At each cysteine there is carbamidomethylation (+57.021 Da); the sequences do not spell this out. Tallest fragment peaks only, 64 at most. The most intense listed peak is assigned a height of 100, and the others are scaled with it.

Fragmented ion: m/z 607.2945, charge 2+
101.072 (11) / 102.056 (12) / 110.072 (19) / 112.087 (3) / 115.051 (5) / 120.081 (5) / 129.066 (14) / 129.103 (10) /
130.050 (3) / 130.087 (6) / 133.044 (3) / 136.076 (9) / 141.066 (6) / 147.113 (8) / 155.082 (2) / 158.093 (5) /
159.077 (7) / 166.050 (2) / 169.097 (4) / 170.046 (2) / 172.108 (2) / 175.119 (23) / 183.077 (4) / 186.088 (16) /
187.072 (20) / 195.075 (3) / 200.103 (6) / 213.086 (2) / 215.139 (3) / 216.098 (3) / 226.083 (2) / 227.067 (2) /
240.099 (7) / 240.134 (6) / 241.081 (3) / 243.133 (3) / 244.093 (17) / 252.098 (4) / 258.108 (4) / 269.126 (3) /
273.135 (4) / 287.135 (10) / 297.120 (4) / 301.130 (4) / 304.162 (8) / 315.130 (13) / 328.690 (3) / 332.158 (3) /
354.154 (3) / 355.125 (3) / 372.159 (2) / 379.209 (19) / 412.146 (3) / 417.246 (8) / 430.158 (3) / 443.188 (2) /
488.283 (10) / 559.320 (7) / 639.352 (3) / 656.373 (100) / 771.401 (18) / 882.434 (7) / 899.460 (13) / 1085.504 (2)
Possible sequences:
1) AGGEQDPAALER (prob. 99%)
Calculated monoisotopic mass: 1212.5735 Da; Precursor mass error: +0.8 ppm; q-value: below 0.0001; Species: Bordetella bronchiseptica
Fragment ions:
101.072 (11) a2 / 102.056 (12) Imm-E / 110.072 (19) unassigned / 112.087 (3) Imm-R-17 / 115.051 (5) int. GG / 120.081 (5) unassigned / 129.066 (14) b2 / 129.103 (10) unassigned /
130.050 (3) unassigned / 130.087 (6) unassigned / 133.044 (3) unassigned / 136.076 (9) unassigned / 141.066 (6) unassigned / 147.113 (8) unassigned / 155.082 (2) unassigned / 158.093 (5) a3 /
159.077 (7) int. GE-28 / 166.050 (2) unassigned / 169.097 (4) int. PA / 170.046 (2) unassigned / 172.108 (2) unassigned / 175.119 (23) y1 / 183.077 (4) unassigned / 186.088 (16) b3 /
187.072 (20) int. GE / 195.075 (3) unassigned / 200.103 (6) unassigned / 213.086 (2) int. DP / 215.139 (3) int. LE-28 / 216.098 (3) int. QD-28 / 226.083 (2) unassigned / 227.067 (2) unassigned /
240.099 (7) int. EQ-18 / 240.134 (6) int. PAA / 241.081 (3) unassigned / 243.133 (3) int. LE / 244.093 (17) int. QD / 252.098 (4) unassigned / 258.108 (4) int. EQ / 269.126 (3) unassigned /
273.135 (4) unassigned / 287.135 (10) y2-17 / 297.120 (4) b4-18 / 301.130 (4) unassigned / 304.162 (8) y2 / 315.130 (13) b4 / 328.690 (3) y6^2+ / 332.158 (3) unassigned /
354.154 (3) unassigned / 355.125 (3) unassigned / 372.159 (2) unassigned / 379.209 (19) unassigned / 412.146 (3) unassigned / 417.246 (8) y3 / 430.158 (3) int. GEQD / 443.188 (2) b5 /
488.283 (10) y4 / 559.320 (7) y5 / 639.352 (3) y6-17 / 656.373 (100) y6 / 771.401 (18) y7 / 882.434 (7) y8-17 / 899.460 (13) y8 / 1085.504 (2) unassigned

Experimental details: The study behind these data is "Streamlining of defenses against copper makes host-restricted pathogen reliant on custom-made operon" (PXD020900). The sample originates from Bordetella bronchiseptica. Experimental condition: material: cells; medium: Stainer-Scholte medium. Proteins were digested with trypsin. The mass spectrometer used for acquisition was Q Exactive.